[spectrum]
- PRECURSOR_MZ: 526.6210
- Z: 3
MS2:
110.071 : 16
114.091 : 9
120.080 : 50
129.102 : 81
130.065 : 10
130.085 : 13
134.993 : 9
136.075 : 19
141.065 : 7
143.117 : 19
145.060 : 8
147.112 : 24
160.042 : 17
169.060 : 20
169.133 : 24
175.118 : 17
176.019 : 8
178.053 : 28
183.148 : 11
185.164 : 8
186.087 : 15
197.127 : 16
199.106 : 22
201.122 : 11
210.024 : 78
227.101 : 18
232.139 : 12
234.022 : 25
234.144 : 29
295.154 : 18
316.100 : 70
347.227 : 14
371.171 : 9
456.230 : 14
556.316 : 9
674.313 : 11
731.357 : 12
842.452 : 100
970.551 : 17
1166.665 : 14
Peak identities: 175.118 [y_1], 842.452 [y_6], 970.551 [y_7], 1166.665 [y_9], 186.087 [b_2], 169.060 [b_2-NH3], 120.080 [immonium F], 136.075 [immonium Y]
Sequence: GQPEPVKPFLFYR
Certainty: very likely, 85%
Molecular formula: C77H112N18O18 | Calculated mass: 1576.8402 Da | Mass error: +0.6 ppm | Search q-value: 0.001 | Species: Homo sapiens | Measured neutral mass: 1576.841 Da | Termini: one end was not made by the enzyme

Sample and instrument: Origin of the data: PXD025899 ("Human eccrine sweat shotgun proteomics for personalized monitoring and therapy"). Organism: Homo sapiens. Experimental condition: material: eccrine sweat; clinical group: healthy. Digestion protease: trypsin. Mass spectrometer used: Q Exactive Plus. Multiply charged fragments may be listed at their singly charged m/z, since the data were charge-deconvoluted.